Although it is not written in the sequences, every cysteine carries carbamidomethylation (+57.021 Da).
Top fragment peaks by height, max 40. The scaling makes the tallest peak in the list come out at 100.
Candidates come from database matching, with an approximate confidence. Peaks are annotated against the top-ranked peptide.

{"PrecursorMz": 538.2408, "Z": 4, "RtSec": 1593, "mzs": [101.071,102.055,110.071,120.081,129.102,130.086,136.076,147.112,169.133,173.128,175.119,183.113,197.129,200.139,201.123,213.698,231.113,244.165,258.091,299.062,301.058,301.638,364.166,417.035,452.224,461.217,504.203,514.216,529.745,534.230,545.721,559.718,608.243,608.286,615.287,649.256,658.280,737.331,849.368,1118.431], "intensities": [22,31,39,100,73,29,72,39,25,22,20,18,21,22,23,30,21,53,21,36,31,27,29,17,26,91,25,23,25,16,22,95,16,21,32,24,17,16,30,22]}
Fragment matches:
immonium F	120.08
b9++	559.72
y4+	461.22
y1-H2O+	129.10
immonium H	110.07
y1+	147.11
immonium E	102.06
y3+	364.17
y1-NH3+	130.09
int. PV-CO	169.13
b11-NH3++	649.26
a2+	201.12
immonium Q	101.07
b9+	1118.43
int. PC	258.09
y4++	231.11
y5+	608.29
int. PV	197.13
b10++	608.24
y6+	737.33
Candidates, best first:
1. LDEDHHT(-18.01)CQPVVEFPCGK | 0.10
2. LD(-18.01)EDHHTCQPVVEFPCGK | 0.10
3. LDED(-18.01)HHTCQPVVEFPCGK | 0.10
4. LDE(-18.01)DHHTCQPVVEFPCGK | 0.10
5. none of these | 0.60
Measured neutral mass: 2148.934 Da

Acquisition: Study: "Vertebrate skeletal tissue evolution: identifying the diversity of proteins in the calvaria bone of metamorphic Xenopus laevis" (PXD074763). The sample derives from Xenopus laevis. Recorded for this sample: material: calvaria bone (frontoparietal); time: stage NF60 (metamorphic tadpole). Digestion of the proteins employed trypsin. The fragmentation method was HCD, and the measurements were made on Q Exactive HF-X.